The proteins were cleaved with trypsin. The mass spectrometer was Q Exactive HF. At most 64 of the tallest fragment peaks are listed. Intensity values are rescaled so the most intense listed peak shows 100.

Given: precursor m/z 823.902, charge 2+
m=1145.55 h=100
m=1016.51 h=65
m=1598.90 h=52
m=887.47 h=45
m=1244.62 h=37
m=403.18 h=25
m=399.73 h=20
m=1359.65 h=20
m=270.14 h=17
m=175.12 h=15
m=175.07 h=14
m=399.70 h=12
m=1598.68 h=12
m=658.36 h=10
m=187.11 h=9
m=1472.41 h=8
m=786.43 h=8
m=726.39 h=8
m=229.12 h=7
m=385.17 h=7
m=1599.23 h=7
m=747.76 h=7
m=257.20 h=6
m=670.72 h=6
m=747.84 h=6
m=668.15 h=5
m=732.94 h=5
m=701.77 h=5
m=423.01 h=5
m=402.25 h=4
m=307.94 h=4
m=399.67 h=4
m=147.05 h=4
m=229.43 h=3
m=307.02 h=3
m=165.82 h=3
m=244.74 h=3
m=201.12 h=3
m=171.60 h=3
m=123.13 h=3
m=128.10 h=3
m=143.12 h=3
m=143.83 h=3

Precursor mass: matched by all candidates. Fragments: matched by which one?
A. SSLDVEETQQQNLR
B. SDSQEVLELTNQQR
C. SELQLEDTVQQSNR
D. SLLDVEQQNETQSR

A, that is, SSLDVEETQQQNLR.

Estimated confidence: 99%
Fragment annotation:
- b(2), 175.07
- y(1), 175.12
- SL internal, 201.12
- LD internal, 229.12
- b(3)-H2O, 270.14
- b(4)-H2O, 385.17
- y(3), 402.25
- b(4), 403.18
- y(5), 658.36
- y(6), 786.43
- y(7), 887.47
- y(8), 1016.51
- y(9), 1145.55
- y(10), 1244.62
- y(11), 1359.65